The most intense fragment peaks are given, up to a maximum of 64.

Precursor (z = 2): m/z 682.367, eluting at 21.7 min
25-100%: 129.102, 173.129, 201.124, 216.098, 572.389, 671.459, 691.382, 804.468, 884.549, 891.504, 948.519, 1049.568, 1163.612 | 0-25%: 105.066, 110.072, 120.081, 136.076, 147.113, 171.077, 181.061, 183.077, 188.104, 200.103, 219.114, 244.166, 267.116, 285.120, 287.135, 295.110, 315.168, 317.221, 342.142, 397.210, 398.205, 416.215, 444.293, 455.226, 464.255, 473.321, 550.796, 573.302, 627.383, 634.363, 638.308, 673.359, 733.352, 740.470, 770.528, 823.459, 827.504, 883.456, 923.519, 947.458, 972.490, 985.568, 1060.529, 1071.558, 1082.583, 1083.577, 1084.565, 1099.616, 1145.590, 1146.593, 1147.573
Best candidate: TVNTGSLGGIM(ox)AVK
How sure: almost certain, 99%
Modifications: oxidation on M11
Theoretical neutral mass: 1362.7177 Da
Matched intensity: 62%
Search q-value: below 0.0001
Source protein: Molybdenum cofactor biosynthesis protein:MoeA N-terminal region, domain I and II:MoeA C-terminal, domain IV (MMP0545, Q6LZS8)
Residues: 422-435
Organism: Methanococcus maripaludis
Precursor neutral mass: 1362.719 Da
Assignments:
| m/z | ion |
|---|---|
| 129.10 | y1-H2O |
| 147.11 | y1 |
| 173.13 | a2 |
| 188.10 | internal NT-CO |
| 201.12 | b2 |
| 216.10 | internal NT |
| 315.17 | b3 |
| 317.22 | y3 |
| 398.21 | b4-H2O |
| 416.22 | b4 |
| 455.23 | b5-H2O |
| 464.26 | y4 |
| 573.30 | y12-H2O++ |
| 627.38 | y7-CH4SO |
| 634.36 | y6 |
| 673.36 | b7 |
| 691.38 | y7 |
| 740.47 | y8-CH4SO |
| 804.47 | y8 |
| 827.50 | y9-CH4SO |
| 883.46 | b10-NH3 |
| 891.50 | y9 |
| 948.52 | y10 |
| 985.57 | y11-CH4SO |
| 1049.57 | y11 |
| 1099.62 | y12-CH4SO |
| 1146.59 | y12-NH3 |
| 1163.61 | y12 |
Probable co-eluting peptide: AQSLNM(ox)KDSGLNVVVGLRK [z=3] - b2 200.10, b3 287.14, y4 473.32, y5 572.39, y6 671.46, y7 770.53

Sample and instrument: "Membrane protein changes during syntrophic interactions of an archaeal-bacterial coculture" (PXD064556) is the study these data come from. Species listed for the study: Nitratidesulfovibrio vulgaris str. Hildenborough and Methanococcus maripaludis S2. Conditions of this sample: treatment: monoculture; material: whole cells; medium: CCMA medium, anaerobic, 37 °C; time: stationary phase. Proteolysis: trypsin. Run on Orbitrap Exploris 480, fragmented with HCD.